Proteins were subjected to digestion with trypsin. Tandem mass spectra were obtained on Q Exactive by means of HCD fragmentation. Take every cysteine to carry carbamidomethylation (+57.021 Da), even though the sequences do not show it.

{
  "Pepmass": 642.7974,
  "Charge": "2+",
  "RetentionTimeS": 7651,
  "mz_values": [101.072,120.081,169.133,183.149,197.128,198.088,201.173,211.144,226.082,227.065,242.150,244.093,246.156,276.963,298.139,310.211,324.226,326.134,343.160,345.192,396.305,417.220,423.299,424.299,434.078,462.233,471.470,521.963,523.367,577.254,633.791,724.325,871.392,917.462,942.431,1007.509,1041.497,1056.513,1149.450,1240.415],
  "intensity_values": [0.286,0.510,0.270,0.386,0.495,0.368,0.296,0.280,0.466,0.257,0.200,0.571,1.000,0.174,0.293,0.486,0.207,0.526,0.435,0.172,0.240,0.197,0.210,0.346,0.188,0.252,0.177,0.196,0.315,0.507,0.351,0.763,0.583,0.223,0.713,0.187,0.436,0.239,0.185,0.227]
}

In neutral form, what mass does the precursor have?
1283.580 Da, which is the difference m/z − 1.00728 multiplied by 2.

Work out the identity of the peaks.
* 101.07 = a1+
* 120.08 = immonium F
* 226.08 = b2-H2O+
* 227.07 = b2-NH3+
* 244.09 = b2+
* 246.16 = y2+
* 326.13 = b3-NH3+
* 343.16 = b3+
* 462.23 = y4+
* 577.25 = y5+
* 633.79 = p-H2O++
* 724.33 = y6+
* 871.39 = y7+
* 942.43 = y8+
* 1041.50 = y9+

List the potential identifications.
- QDVAFFDTDAR, probability 0.99

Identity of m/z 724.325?
The ion y6+ accounts for m/z 724.325: the last 6 residues (FDTDAR), charge 1+.

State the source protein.
Uncharacterized protein (LOC112283755, A9TKP2), residues 171 to 181.

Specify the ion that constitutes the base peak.
For m/z 246.156, the assignment is y2+: the last 2 residues (AR), charge 1+.